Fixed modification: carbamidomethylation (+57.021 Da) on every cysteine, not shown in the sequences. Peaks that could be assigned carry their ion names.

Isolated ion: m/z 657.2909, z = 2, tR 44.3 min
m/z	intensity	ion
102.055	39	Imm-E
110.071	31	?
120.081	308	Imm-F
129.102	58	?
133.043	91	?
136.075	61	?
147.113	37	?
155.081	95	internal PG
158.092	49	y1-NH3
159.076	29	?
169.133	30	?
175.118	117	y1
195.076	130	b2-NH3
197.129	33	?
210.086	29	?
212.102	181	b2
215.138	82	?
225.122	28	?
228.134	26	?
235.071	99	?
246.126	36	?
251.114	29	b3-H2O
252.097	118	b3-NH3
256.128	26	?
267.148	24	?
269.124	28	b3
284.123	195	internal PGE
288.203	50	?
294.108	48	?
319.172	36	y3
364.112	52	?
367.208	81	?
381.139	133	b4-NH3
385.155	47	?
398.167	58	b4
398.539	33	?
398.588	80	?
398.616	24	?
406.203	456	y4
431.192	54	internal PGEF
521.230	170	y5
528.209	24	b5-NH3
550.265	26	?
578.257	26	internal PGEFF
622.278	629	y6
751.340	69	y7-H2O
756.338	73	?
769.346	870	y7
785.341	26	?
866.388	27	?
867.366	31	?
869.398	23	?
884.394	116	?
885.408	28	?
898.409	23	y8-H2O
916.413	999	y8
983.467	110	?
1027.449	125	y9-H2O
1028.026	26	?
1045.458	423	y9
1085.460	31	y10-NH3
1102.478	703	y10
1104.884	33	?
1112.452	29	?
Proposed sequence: NPGEFFTDSSGR
Estimated confidence: high
Other candidates: none
Mods: none; Elemental formula: C56H80N16O21; Matched intensity: 78%; Cleavages seen: 9 of 11; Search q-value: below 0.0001; From protein: Alpha-mannosidase (A0A3Q0KLW3); Organism: Schistosoma mansoni

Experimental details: Sample origin: Schistosoma mansoni. Recorded for this sample: material: esophageal fragment of adult worm; time: adult, 45 days after mouse infection. The protein sample was treated with trypsin for digestion. MS used: Q Exactive HF.